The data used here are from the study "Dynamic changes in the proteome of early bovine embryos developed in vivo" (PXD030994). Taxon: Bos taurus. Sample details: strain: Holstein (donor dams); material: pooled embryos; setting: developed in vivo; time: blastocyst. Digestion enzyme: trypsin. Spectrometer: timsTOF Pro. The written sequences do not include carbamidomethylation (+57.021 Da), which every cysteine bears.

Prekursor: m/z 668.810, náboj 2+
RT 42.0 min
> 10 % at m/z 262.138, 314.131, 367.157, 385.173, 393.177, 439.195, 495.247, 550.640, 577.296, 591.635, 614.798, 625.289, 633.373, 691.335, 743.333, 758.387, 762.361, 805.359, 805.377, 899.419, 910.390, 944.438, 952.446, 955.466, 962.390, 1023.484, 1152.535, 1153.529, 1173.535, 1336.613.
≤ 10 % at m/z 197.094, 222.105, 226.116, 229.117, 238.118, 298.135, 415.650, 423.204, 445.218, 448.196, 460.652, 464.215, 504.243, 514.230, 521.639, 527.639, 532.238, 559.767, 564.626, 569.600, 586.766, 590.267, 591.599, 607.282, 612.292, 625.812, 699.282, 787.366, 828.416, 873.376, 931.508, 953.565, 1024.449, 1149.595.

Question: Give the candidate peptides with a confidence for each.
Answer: SPEAFNNLAMDK (0.99)

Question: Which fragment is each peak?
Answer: y2 = 262.138, internal PEA = 298.135, b3 = 314.131, b4-H2O = 367.157, b4 = 385.173, y3 = 393.177, y4 = 464.215, a5 = 504.243, b5-H2O = 514.230, b5 = 532.238, y5 = 577.296, y11++ = 625.289, y6 = 691.335, y7-H2O = 787.366, y7 = 805.377, b9 = 944.438, y8 = 952.446, y9 = 1023.484, y10 = 1152.535, y10 M+1 = 1153.529, precursor = 1336.613